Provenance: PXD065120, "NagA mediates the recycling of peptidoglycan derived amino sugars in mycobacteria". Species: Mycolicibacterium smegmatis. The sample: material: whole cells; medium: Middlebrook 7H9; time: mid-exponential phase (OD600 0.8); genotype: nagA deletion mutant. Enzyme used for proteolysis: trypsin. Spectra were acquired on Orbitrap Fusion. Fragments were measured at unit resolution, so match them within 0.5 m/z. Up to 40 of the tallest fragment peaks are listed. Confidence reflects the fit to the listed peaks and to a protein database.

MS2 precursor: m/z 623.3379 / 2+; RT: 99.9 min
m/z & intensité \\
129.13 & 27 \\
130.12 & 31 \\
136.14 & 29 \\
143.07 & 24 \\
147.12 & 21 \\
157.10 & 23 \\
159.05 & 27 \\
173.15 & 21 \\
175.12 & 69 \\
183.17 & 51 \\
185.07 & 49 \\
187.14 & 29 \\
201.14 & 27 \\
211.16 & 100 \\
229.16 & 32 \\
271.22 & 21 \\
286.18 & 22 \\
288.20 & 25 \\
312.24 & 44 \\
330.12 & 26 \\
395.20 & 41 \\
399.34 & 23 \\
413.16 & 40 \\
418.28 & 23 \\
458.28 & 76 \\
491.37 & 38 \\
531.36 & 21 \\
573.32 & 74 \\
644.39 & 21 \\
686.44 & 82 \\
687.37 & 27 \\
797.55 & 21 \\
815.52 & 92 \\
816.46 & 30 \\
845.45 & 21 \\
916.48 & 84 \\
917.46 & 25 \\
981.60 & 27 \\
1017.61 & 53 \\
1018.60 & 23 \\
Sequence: (+42.01)-SVTTEIDAVIR, confident, 99%
Theoretical neutral mass: 1244.6612 Da; Matched intensity: 68%; Cleavages seen: 9 of 10; Source protein: L-ribulose-5-phosphate 4-epimerase (MSMEG_1714, A0QT52); Protein positions: 2-12; Residues the ladder does not order: A8-V9
What each peak is: 175.12 -> y(1) +R, 288.20 -> y(2) +I, 458.28 -> y(4) +AV, 573.32 -> y(5) +D, 686.44 -> y(6) +I, 815.52 -> y(7) +E, 916.48 -> y(8) +T, 1017.61 -> y(9) +T, 130.12 -> b(1) +(+42.01)-S, 229.16 -> b(2) +V, 330.12 -> b(3) +T, 157.10 -> y(1)-H2O, 271.22 -> y(2)-NH3, 797.55 -> y(7)-H2O, 399.34 -> y(7)-H2O^2, 211.16 -> b(2)-H2O, 312.24 -> b(3)-H2O, 413.16 -> b(4)-H2O, 201.14 -> a(2), 687.37 -> y(6) iso1, 816.46 -> y(7) iso1, 917.46 -> y(8) iso1, 1018.60 -> y(9) iso1